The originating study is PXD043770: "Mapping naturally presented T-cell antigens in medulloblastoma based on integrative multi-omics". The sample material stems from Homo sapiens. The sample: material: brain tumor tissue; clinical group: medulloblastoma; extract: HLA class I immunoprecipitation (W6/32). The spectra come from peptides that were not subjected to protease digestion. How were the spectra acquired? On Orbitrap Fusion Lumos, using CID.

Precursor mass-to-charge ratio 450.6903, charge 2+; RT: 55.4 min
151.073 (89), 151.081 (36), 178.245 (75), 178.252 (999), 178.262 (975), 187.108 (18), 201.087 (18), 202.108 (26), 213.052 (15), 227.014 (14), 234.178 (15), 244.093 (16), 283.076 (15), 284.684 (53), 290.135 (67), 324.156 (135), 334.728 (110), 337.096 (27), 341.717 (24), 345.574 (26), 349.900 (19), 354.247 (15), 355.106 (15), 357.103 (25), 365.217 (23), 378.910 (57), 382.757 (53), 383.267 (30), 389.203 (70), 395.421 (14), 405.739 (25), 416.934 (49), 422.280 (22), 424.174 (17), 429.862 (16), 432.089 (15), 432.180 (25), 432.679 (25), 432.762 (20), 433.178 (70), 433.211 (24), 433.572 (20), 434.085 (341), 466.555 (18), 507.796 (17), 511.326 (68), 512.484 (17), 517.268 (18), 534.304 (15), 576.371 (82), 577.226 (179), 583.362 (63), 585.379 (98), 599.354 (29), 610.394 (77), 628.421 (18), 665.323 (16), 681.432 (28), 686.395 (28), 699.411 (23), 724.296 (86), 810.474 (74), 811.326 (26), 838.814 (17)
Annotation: {"324.156": "y3 +FSA", "244.093": "b2 +NE", "577.226": "b5 +EGF", "724.296": "b6 +F", "811.326": "b7 +S"}
Proposed sequence: NEEGFFSA
Assignment confidence: high, 85%
PTMs: none; Elemental formula: C40H53N9O15; Intensity explained: 9%; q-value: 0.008; Protein match: Fibrinogen beta chain (FGB, P02675); Location: 36-43; Protein's organism: Homo sapiens; Residues whose order the peaks leave open: N1-E2, E3-F5